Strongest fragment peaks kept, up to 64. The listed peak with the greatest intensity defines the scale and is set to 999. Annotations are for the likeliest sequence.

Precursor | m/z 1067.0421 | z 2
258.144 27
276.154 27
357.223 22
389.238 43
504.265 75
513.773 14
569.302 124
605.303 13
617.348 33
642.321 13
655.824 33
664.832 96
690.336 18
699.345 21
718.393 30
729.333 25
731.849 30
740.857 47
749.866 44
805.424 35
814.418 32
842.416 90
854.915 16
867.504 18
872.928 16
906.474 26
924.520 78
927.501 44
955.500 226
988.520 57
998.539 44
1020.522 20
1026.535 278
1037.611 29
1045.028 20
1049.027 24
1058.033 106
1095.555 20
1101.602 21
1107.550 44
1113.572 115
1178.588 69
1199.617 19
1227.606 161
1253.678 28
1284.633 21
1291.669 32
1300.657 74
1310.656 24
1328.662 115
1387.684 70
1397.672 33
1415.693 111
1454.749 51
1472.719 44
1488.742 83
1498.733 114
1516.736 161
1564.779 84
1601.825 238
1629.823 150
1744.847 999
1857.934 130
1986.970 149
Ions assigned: y2 +EK = 276.154 | y3 +I = 389.238 | y4 +D = 504.265 | y5 +I = 617.348 | y6 +T = 718.393 | y7 +S = 805.424 | y8 +T = 906.474 | y9 +N = 1020.522 | y10 +S = 1107.550 | y11 +A = 1178.588 | y12 +L = 1291.669 | y14 +C(+57.02)I = 1564.779 | b3 +VTR = 357.223 | b5 +PD = 569.302 | b6 +C(+57.02) = 729.333 | b7 +I = 842.416 | b8 +L = 955.500 | b9 +A = 1026.535 | b9++ = 513.773 | b10 +S = 1113.572 | b11 +N = 1227.606 | b12 +T = 1328.662 | b12++ = 664.832 | b13 +S = 1415.693 | b14 +T = 1516.736 | b15 +I = 1629.823 | b16 +D = 1744.847 | b16++ = 872.928 | b17 +I = 1857.934 | b18 +E = 1986.970 | y2-H2O = 258.144 | b10-H2O = 1095.555 | b11-H2O++ = 605.303 | b12-H2O = 1310.656 | b12-H2O++ = 655.824 | b13-H2O = 1397.672 | b13-H2O++ = 699.345 | b14-H2O = 1498.733 | b14-H2O++ = 749.866 | a7 = 814.418 | a8 = 927.501 | a9 = 998.539 | a11 = 1199.617 | a12 = 1300.657 | a14 = 1488.742 | a15 = 1601.825 | parent-H2O++ = 1058.033
Proposed sequence: VTRPDC(+57.02)ILASNTSTIDIEK 99%
Modified residues: carbamidomethylation on C6
Calculated monoisotopic mass: 2132.0783 Da
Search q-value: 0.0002
From protein: 3-hydroxyacyl-CoA dehydrogenase (PPAR00522_LOCUS4198, A0A7S0UTE4)

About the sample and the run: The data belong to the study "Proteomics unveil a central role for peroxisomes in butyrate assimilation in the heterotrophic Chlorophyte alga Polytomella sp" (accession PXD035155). The sample derives from Polytomella sp. SAG 198.80. Conditions of this sample: strain: SAG 198.80; material: cells; medium: HBP medium with butyrate (1 gC/L); time: exponential growth phase. Cleaved with trypsin. Data acquired on Q Exactive HF.